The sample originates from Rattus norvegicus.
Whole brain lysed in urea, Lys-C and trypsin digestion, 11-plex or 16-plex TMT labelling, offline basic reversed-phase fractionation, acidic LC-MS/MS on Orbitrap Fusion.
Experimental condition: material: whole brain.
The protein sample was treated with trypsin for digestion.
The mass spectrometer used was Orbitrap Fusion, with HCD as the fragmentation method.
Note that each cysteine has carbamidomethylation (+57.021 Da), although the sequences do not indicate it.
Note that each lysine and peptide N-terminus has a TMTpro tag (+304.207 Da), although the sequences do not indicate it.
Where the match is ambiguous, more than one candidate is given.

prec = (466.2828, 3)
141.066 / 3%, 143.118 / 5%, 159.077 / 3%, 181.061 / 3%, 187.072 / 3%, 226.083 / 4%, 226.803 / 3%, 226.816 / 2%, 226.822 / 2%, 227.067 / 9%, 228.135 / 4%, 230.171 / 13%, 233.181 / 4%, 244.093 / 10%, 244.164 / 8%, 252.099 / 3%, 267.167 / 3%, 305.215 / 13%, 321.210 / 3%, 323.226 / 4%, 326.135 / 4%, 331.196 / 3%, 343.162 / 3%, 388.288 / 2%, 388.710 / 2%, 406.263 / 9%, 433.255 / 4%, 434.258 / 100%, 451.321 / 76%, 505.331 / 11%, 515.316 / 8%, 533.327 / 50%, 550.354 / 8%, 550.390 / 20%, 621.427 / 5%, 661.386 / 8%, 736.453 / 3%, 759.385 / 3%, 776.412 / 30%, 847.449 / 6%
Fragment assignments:
- b1, 434.258
- y1, 451.321
- b2, 533.327
- b4, 776.412
- y2, 550.390
- intact tag, 305.215
- a2, 505.331
- int. QD, 244.093
- a1, 406.263
- b2-18, 515.316
- b3, 661.386
- b5, 847.449
- y3, 621.427
- int. VQ, 228.135
- int. DA-28, 159.077
- b4-17, 759.385
- int. VQD, 343.162
- y4, 736.453
- int. DA, 187.072
Peptide matches:
1) EVQDAVK (near certain, 99%)
Formula: C49[13C]14H107N11[15N]4O19
Mass error: +3.4 ppm
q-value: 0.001
Species: Rattus norvegicus
Precursor neutral mass: 1395.827 Da
Residues whose order the peaks leave open: none